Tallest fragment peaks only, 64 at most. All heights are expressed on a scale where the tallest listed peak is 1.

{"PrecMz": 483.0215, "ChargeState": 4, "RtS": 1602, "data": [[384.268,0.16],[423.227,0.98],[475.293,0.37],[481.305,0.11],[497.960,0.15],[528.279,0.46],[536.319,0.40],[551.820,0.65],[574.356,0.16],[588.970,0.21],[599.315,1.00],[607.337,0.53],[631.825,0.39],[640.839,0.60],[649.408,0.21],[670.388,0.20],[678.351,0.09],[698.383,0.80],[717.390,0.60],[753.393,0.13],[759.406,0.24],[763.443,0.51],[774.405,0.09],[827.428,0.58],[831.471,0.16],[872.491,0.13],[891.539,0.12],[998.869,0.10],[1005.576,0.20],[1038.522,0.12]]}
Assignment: ERIEAVEPNKNLITFR
Match confidence: 98%
Not ruled out: n/a
Modifications: none | Elemental formula: C85H141N25O26 | Monoisotopic mass: 1928.0480 Da | Precursor error: +4.6 ppm | Share of listed intensity explained: 78% | Bond coverage: 10 of 15 | Protein's organism: Arabidopsis thaliana | Measured neutral mass: 1928.057 Da | Residues the ladder does not order: E1-E4, T14-R16
Peak annotations: 423.227: y3 +TFR; 536.319: y4 +I; 649.408: y5 +L; 763.443: y6 +N; 891.539: y7 +K; 1005.576: y8 +N; 551.820: y9²⁺ +P; 528.279: b4; 599.315: b5 +A; 698.383: b6 +V; 827.428: b7 +E; 1038.522: b9 +PN; 640.839: b11²⁺ +KN; 607.337: y10-H2O²⁺; 631.825: b11-H2O²⁺; 670.388: a6; 475.293: LITF internal

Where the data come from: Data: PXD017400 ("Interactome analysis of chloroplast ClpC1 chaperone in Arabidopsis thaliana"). The analysed material came from Arabidopsis thaliana. Sample details: material: rosette leaf, StrepTactin affinity eluate. Peptides were generated by digestion with trypsin. MS instrument: Q Exactive.